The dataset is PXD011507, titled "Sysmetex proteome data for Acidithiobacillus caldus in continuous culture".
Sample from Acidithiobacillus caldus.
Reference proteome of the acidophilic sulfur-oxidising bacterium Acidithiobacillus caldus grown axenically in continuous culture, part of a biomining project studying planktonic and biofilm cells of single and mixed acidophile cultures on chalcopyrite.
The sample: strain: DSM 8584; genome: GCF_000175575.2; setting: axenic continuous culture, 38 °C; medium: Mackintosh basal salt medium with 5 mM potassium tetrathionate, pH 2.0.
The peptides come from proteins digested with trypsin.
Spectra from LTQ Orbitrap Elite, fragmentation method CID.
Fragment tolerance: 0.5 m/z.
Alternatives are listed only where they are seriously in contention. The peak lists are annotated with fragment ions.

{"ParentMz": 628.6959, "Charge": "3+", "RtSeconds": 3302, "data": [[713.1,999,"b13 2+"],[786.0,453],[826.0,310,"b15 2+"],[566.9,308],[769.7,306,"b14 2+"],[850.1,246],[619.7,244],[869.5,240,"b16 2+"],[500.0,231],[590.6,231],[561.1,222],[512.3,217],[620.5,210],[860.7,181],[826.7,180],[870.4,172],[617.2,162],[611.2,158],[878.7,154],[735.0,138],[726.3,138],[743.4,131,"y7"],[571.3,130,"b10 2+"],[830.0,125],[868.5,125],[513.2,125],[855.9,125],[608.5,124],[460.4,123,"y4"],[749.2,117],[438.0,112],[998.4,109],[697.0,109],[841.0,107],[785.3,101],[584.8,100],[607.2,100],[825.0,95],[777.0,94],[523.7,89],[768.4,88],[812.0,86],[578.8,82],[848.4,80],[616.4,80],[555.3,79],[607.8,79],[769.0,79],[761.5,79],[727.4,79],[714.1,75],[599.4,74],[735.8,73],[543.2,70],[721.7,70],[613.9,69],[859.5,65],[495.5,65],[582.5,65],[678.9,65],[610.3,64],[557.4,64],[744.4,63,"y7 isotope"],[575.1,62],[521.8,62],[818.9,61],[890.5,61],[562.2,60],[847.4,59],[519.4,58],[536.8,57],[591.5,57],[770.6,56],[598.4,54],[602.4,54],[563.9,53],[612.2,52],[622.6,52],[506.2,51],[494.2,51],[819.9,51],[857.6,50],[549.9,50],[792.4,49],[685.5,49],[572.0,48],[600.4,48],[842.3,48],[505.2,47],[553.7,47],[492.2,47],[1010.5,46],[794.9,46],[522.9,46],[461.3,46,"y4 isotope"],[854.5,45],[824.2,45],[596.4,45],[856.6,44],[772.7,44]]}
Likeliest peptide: SGTRREELLVPADILSK
Match confidence: high, 90%
Mods: none; Chemical formula: C81H142N24O27; Cleavages seen: 5 of 16; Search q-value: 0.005; From protein: Transcription termination factor Rho (rho, A0A1E7YK92); Position in protein: 363-379; Taxon: Acidithiobacillus caldus; Observed mass: 1883.066 Da